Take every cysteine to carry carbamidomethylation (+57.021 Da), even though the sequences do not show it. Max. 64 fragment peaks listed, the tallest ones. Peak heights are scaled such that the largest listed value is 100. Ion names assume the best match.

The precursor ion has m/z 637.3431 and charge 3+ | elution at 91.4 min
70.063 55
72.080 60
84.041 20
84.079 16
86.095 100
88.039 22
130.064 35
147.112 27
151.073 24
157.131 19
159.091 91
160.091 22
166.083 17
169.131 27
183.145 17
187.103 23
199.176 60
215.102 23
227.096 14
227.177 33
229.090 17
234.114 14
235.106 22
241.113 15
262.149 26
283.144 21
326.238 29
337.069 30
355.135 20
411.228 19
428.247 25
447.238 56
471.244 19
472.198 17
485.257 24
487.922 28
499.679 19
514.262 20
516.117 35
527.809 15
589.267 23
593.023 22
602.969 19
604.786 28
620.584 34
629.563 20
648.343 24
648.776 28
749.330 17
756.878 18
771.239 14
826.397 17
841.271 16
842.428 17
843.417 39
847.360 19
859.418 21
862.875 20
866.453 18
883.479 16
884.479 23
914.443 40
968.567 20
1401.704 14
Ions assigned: 147.112 (y1 +K) | 447.238 (y3 +NW) | 843.417 (y7) | 914.443 (y8 +A) | 514.262 (y9++ +L) | 842.428 (y14++) | 227.177 (b2 +IL) | 326.238 (b3 +V) | 883.479 (b7) | 826.397 (y7-NH3) | 866.453 (b7-NH3) | 70.063 (imm P) | 72.080 (imm V) | 86.095 (imm L/I) | 159.091 (imm W)
Proposed peptide: ILVNAWWLANNPANWK
ID confidence: 0.90
PTMs: none
Molecular formula: C92H132N24O21
Explained intensity: 36%
Bond coverage: 7 of 15
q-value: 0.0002
Stretches of unproven order: N4-W7, N10-A13, N14-W15

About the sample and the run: Organism(s): Morus alba. Lyophilized cells washed, phenol protein extraction, methanol/ammonium acetate precipitation, trypsin digestion, C18 cleanup; Agilent 1290 UHPLC with AdvanceBio Peptide mapping column, 3-40% ACN gradient, 6550 iFunnel Q-TOF, Auto MS/MS top 20, label-free. Recorded for this sample: material: suspension culture cells; extract: total protein, phenol extraction, tryptic digest. Proteolytic enzyme: trypsin. The measurements used 6550 iFunnel Q-TOF LC/MS as the mass spectrometer and CID for fragmentation.